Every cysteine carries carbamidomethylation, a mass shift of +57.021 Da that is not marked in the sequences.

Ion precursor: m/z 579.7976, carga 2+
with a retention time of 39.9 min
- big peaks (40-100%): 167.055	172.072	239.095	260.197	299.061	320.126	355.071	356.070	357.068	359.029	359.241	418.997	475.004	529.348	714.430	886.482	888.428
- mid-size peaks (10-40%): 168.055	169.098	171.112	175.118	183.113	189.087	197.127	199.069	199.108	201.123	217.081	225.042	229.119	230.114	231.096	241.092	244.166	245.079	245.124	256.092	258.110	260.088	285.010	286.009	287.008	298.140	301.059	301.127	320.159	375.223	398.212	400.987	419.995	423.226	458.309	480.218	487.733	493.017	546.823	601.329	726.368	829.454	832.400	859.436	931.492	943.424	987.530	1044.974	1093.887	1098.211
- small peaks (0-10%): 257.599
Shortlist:
1) GNTGDGQAVALR	99%
Mods: none
Share of listed intensity explained: 22%
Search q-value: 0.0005
Taxon: Aquifex aeolicus
Neutral mass: 1157.581 Da
Cleavage: one end was not made by the enzyme
Residues whose order the peaks leave open: G1-N2, G6-Q7, A10-L11
What each peak is:
  175.12 y1
  359.24 y3
  458.31 y4
  529.35 y5
  714.43 y7
  829.45 y8
  886.48 y9
  987.53 y10
  172.07 b2
  256.09 b3-17
  245.12 a3

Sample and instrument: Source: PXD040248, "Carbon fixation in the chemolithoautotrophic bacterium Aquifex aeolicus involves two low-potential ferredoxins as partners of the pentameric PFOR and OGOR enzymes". Origin (species): Aquifex aeolicus. Peptides were generated by digestion with trypsin. The instrument in this experiment was Q Exactive; ions were fragmented by HCD.